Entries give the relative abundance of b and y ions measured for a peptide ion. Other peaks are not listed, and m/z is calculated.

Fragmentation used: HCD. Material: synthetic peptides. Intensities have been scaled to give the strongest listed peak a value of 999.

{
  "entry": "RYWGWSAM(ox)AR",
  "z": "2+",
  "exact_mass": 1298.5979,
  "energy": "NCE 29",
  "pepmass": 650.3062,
  "mz": [175.1190,246.1561,320.1717,506.2510,563.2725,749.3518,794.3614,836.3839,907.4210,980.4407,1054.4563,1125.4934,1143.5040],
  "rel": [999,307,156,127,109,487,132,164,684,144,323,148,503],
  "ann": ["y1","y2","b2","b3","b4","b5","y7","b6","b7","y8","b8","b9","y9"]
}

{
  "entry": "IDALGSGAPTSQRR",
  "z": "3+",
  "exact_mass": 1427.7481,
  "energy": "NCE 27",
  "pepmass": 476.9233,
  "mz": [175.1190,229.1183,300.1554,372.7092,408.2278,413.2395,436.7385,470.2609,480.2545,508.7652,546.3107,557.2930,565.3073,600.8258,627.8255,658.3393,744.4111],
  "rel": [10,232,195,15,7,12,46,2,102,999,1,4,338,808,1,657,7],
  "ann": ["y1","b2","b3","y6²⁺","y7²⁺","b4","y8²⁺","b5","y9²⁺","y10²⁺","y4","b6","y11²⁺","y12²⁺","b13²⁺","y13²⁺","y6"]
}

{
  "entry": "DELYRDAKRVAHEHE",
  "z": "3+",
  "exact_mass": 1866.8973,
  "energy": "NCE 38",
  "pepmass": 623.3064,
  "mz": [148.0604,245.0768,285.1194,358.1609,414.1619,432.1983,538.7834,551.2208,574.2964,596.2969,622.2579,623.8306,659.3491,674.3475,677.3253,727.8786,755.8791,792.3999,860.9293,991.4843],
  "rel": [203,318,867,75,82,15,111,35,368,19,46,69,96,37,109,620,23,999,27,39],
  "ann": ["y1","b2","y2","b3","y3","b7²⁺","y9²⁺","y4","b9²⁺","y10²⁺","y5","b10²⁺","b11²⁺","y11²⁺","b5","b12²⁺","y12²⁺","b13²⁺","b14²⁺","b8"]
}